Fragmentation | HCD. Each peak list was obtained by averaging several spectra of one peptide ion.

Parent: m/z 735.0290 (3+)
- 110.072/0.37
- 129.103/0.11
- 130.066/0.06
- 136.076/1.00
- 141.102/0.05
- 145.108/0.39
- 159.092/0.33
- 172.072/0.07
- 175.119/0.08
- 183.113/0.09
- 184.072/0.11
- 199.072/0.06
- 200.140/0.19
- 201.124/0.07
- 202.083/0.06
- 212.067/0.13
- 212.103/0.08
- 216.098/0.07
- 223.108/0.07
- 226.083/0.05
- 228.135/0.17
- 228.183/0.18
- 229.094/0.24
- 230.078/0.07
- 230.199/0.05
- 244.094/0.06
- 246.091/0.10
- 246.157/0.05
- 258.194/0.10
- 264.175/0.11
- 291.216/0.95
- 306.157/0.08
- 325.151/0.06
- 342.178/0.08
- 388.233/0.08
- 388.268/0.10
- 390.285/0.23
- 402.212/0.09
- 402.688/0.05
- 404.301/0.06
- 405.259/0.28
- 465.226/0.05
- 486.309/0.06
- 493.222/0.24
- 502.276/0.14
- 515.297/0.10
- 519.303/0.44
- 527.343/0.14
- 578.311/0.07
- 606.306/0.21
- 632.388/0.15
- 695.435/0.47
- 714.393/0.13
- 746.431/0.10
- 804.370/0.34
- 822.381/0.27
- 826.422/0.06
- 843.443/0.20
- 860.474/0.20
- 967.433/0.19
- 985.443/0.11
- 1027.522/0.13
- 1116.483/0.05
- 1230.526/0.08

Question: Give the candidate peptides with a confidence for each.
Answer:
#1 (+144.10)-TSC(+57.02)IESYMNINNINNK(+144.10)	99%

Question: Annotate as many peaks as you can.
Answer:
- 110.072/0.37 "unassigned"
- 129.103/0.11 "unassigned"
- 130.066/0.06 "unassigned"
- 136.076/1.00 "imm. Y"
- 141.102/0.05 "unassigned"
- 145.108/0.39 "cleaved tag"
- 159.092/0.33 "unassigned"
- 172.072/0.07 "unassigned"
- 175.119/0.08 "unassigned"
- 183.113/0.09 "unassigned"
- 184.072/0.11 "unassigned"
- 199.072/0.06 "unassigned"
- 200.140/0.19 "int. NI-CO"
- 201.124/0.07 "unassigned"
- 202.083/0.06 "unassigned"
- 212.067/0.13 "unassigned"
- 212.103/0.08 "unassigned"
- 216.098/0.07 "unassigned"
- 223.108/0.07 "unassigned"
- 226.083/0.05 "unassigned"
- 228.135/0.17 "int. NI"
- 228.183/0.18 "unassigned"
- 229.094/0.24 "int. NN"
- 230.078/0.07 "unassigned"
- 230.199/0.05 "unassigned"
- 244.094/0.06 "unassigned"
- 246.091/0.10 "int. MN"
- 246.157/0.05 "b1"
- 258.194/0.10 "unassigned"
- 264.175/0.11 "unassigned"
- 291.216/0.95 "y1"
- 306.157/0.08 "unassigned"
- 325.151/0.06 "unassigned"
- 342.178/0.08 "int. NIN"
- 388.233/0.08 "y2-NH3"
- 388.268/0.10 "unassigned"
- 390.285/0.23 "unassigned"
- 402.212/0.09 "unassigned"
- 402.688/0.05 "unassigned"
- 404.301/0.06 "unassigned"
- 405.259/0.28 "y2"
- 465.226/0.05 "a3"
- 486.309/0.06 "unassigned"
- 493.222/0.24 "b3"
- 502.276/0.14 "y3-NH3"
- 515.297/0.10 "unassigned"
- 519.303/0.44 "y3"
- 527.343/0.14 "unassigned"
- 578.311/0.07 "a4"
- 606.306/0.21 "b4"
- 632.388/0.15 "y4"
- 695.435/0.47 "unassigned"
- 714.393/0.13 "unassigned"
- 746.431/0.10 "y5"
- 804.370/0.34 "b6-H2O"
- 822.381/0.27 "b6"
- 826.422/0.06 "unassigned"
- 843.443/0.20 "y6-NH3"
- 860.474/0.20 "y6"
- 967.433/0.19 "b7-H2O"
- 985.443/0.11 "b7"
- 1027.522/0.13 "unassigned"
- 1116.483/0.05 "b8"
- 1230.526/0.08 "b9"

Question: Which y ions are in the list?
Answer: y1, y2, y3, y4, y5 and y6.

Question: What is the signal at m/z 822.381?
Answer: m/z 822.381 represents b6, namely the first 6 residues (TSCIES), charge 1+.

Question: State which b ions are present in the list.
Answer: b1, b3, b4, b6, b7, b8 and b9.